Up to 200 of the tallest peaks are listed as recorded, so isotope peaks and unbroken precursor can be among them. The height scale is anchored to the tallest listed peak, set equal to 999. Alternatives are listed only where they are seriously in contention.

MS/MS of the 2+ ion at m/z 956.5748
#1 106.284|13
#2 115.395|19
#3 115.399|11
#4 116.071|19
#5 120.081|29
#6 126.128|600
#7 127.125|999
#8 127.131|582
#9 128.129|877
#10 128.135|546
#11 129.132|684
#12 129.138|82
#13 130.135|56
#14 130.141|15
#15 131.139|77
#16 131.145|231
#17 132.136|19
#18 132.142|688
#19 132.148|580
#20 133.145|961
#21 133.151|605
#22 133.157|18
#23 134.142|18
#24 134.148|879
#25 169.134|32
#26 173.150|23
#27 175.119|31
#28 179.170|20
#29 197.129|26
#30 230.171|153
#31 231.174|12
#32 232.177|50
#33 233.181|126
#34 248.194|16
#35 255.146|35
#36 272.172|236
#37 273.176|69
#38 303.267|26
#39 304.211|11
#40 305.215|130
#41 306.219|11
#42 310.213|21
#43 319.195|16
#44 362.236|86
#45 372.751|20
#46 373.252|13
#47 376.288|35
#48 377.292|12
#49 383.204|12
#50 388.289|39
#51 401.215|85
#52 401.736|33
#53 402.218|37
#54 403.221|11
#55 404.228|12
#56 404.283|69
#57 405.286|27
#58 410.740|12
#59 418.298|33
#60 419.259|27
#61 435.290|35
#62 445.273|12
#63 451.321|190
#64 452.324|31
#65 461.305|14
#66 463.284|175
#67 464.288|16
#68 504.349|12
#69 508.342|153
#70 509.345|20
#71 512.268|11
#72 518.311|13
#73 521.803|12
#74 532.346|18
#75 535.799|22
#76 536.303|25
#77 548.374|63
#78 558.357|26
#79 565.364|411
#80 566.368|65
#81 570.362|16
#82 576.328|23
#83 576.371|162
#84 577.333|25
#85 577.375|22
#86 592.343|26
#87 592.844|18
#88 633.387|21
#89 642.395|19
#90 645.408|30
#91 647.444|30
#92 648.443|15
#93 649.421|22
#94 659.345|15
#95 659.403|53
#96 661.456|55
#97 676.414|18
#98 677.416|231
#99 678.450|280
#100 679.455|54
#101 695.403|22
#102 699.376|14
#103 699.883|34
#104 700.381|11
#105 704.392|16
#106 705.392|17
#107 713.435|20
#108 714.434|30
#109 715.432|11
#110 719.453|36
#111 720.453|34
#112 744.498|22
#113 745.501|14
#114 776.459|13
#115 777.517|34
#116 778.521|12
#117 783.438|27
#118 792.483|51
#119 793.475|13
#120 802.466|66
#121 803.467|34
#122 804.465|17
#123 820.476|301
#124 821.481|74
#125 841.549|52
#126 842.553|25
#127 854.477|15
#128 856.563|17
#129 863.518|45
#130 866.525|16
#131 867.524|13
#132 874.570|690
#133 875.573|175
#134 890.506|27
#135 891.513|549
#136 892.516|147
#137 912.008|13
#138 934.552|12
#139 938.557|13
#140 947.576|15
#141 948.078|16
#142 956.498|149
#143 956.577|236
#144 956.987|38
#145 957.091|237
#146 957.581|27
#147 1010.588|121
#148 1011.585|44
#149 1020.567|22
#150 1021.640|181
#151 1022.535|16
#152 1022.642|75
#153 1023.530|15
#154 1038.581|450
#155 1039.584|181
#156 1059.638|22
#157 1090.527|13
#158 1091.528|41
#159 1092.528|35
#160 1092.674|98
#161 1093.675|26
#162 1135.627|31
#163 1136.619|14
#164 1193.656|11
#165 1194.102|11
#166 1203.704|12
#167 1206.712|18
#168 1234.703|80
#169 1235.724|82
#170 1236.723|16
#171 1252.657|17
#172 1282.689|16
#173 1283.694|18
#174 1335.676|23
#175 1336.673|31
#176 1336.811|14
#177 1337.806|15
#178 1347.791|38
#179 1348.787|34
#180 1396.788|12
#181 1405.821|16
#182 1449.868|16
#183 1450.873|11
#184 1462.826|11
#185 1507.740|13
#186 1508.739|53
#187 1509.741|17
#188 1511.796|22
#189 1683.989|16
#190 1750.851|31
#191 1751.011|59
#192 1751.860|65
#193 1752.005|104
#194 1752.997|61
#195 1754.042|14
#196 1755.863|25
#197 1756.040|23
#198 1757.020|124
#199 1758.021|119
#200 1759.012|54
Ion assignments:
ion	m/z
y1 +K(+304.21)	451.32
y2 +G	508.34
y3 +G	565.36
y4 +L	678.45
y5 +V	777.52
y6 +P	874.57
y7 +F	1021.64
y8 +A	1092.67
y9 +E(+14.02)	1235.72
y11 +LT	1449.87
b1 +(+304.21)-G	362.24
b2 +T	463.28
b3 +L	576.37
b4 +T	677.42
b5 +E(+14.02)	820.48
b6 +A	891.51
b7 +F	1038.58
b8 +P	1135.63
b9 +V	1234.70
b10 +L	1347.79
b2-H2O	445.27
b3-H2O	558.36
b4-H2O	659.40
b5-H2O	802.47
b7-H2O	1020.57
a2	435.29
a3	548.37
a4	649.42
a5	792.48
a6	863.52
a7	1010.59
a9	1206.71
parent-H2O++	947.58
parent++	956.58
internal PV-CO	169.13
internal PV	197.13
internal PVL	310.21
Imm-F	120.08
whole tag	305.22
reporter ion	126.13
reporter ion	127.13
reporter ion	127.13
reporter ion	128.13
reporter ion	128.14
reporter ion	129.13
reporter ion	129.14
reporter ion	130.14
reporter ion	130.14
reporter ion	131.14
reporter ion	131.15
reporter ion	132.14
reporter ion	132.14
reporter ion	132.15
reporter ion	133.15
reporter ion	133.15
reporter ion	133.16
reporter ion	134.14
reporter ion	134.15
whole tag iso1	306.22
y1 iso1	452.32
b2 iso1	464.29
y2 iso1	509.35
y3 iso1	566.37
b3 iso1	577.38
y4 iso1	679.46
y5 iso1	778.52
b5-H2O iso1	803.47
b5-H2O iso2	804.47
b5 iso1	821.48
y6 iso1	875.57
b6 iso1	892.52
parent-H2O++ iso1	948.08
a7 iso1	1011.59
y7 iso1	1022.64
b7 iso1	1039.58
y8 iso1	1093.68
y9 iso1	1236.72
b10 iso1	1348.79
y11 iso1	1450.87
Likeliest peptide: (+304.21)-GTLTE(+14.02)AFPVLGGK(+304.21)
How sure: good, 90%
Modifications: a TMTpro tag on the N-terminus, methylation on E5 and a TMTpro tag on K13
Molecular formula: C76[13C]14H148N16[15N]4O24
Calculated mass: 1911.1326 Da
Precursor mass error: +1.3 ppm
Explained intensity: 79%
Cleavages seen: 12 of 12
Protein: Tripeptidyl-peptidase 2 (TPP2, P29144)
Protein's organism: Homo sapiens
Measured neutral mass: 1911.135 Da

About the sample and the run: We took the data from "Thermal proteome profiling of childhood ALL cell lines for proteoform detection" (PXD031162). The sample originates from Homo sapiens. Thermal proteome profiling of 20 childhood B cell precursor acute lymphoblastic leukemia cell lines was used to detect functional proteoform groups from peptide melting curves and to link proteoform thermal stability to drug sensitivity. Each TMTpro 16-plex set combines eight heating temperatures (41–63 °C) of two cell lines and was deeply fractionated by HiRIEF before LC-MS/MS. The sample: material: cells; health: childhood B cell precursor acute lymphoblastic leukemia; extract: soluble protein after heat treatment; fraction: 57. Digestion enzyme: trypsin. These are HCD spectra acquired on Q Exactive HF.